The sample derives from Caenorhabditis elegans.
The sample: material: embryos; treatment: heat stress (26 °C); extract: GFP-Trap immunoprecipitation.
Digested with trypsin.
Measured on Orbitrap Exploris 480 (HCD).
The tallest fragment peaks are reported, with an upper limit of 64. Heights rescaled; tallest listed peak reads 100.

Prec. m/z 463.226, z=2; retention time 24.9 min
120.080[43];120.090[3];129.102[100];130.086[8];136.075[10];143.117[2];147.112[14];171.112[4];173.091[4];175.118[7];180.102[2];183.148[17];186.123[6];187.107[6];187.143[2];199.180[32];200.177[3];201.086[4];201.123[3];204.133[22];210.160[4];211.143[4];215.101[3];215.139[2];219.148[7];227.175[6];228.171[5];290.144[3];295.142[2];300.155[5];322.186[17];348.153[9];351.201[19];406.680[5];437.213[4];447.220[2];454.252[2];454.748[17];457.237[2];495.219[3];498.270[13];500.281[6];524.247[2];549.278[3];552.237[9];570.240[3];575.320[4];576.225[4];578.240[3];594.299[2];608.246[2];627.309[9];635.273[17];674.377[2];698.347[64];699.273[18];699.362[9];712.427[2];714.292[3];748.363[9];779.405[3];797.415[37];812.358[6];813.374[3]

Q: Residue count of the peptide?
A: Length: 7 residues.

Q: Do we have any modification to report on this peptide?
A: Yes, it is modified: oxidation on M3.

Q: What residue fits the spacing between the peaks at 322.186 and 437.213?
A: Difference 115.027, in line with aspartate (D) (residue mass 115.027).

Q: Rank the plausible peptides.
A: IIM(ox)DDFR
ID confidence: almost certain, 99%
Next best: none found

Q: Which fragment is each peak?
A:
y_1 +R	175.118
y_2 +F	322.186
y_3 +D	437.213
y_4 +D	552.237
y_5 +M(ox)	699.273
y_6 +I	812.358
y_6++	406.680
b_2 +II	227.175
y_5-CH4SO	635.273
y_6-CH4SO	748.363
a_2	199.180
immonium F	120.080

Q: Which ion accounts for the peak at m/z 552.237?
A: The annotation at m/z 552.237 is y_4, which stands for the last 4 residues (DDFR), charge 1+.

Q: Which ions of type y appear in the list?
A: y1, y2, y3, y4, y5 and y6.

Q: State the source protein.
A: Dolichyl-diphosphooligosaccharide--protein glycosyltransferase subunit stt-3 (stt-3, P46975), residues 522 to 528.

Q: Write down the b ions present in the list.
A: b2.